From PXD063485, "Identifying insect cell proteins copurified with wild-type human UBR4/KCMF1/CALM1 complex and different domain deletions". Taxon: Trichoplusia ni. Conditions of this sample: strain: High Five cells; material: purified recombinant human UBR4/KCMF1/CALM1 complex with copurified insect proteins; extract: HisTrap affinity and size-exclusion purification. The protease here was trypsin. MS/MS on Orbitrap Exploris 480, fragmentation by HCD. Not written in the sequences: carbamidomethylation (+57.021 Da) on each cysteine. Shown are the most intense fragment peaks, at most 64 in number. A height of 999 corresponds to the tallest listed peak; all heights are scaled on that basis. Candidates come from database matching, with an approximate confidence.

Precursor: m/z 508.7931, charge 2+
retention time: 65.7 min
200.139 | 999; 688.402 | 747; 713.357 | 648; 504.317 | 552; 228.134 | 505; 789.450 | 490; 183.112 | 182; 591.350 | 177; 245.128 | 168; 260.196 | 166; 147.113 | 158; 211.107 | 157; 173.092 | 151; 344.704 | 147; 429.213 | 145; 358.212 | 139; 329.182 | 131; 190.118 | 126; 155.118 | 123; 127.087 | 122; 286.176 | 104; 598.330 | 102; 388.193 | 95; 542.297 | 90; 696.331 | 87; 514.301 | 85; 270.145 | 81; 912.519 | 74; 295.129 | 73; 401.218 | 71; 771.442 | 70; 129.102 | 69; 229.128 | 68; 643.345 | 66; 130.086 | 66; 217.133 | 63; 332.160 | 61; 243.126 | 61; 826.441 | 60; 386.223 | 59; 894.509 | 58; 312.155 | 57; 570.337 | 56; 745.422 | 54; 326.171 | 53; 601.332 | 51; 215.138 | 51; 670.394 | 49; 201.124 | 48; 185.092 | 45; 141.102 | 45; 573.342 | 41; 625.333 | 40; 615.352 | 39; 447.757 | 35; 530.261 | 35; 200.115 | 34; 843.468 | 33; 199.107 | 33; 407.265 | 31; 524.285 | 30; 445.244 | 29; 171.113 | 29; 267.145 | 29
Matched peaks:
m/z 147.113: y1 +K
m/z 260.196: y2 +I
m/z 407.265: y3 +F
m/z 504.317: y4 +P
m/z 591.350: y5 +S
m/z 688.402: y6 +P
m/z 344.704: y6++
m/z 789.450: y7 +T
m/z 228.134: b2 +NL
m/z 329.182: b3 +T
m/z 129.102: y1-H2O
m/z 130.086: y1-NH3
m/z 573.342: y5-H2O
m/z 670.394: y6-H2O
m/z 771.442: y7-H2O
m/z 386.223: y7-H2O++
m/z 211.107: b2-NH3
m/z 312.155: b3-NH3
m/z 200.139: a2
m/z 171.113: TP-CO internal
m/z 185.092: PS internal
m/z 199.107: TP internal
m/z 215.138: LT internal
m/z 217.133: PF-CO internal
m/z 245.128: PF internal
m/z 332.160: SPF internal
m/z 358.212: PFI internal
m/z 429.213: PSPF internal
m/z 445.244: SPFI internal
m/z 542.297: PSPFI internal
Interpretation: NLTPSPFIK
Reliability: 99%
Calculated mass: 1015.5702 Da
Precursor mass error: +1.4 ppm
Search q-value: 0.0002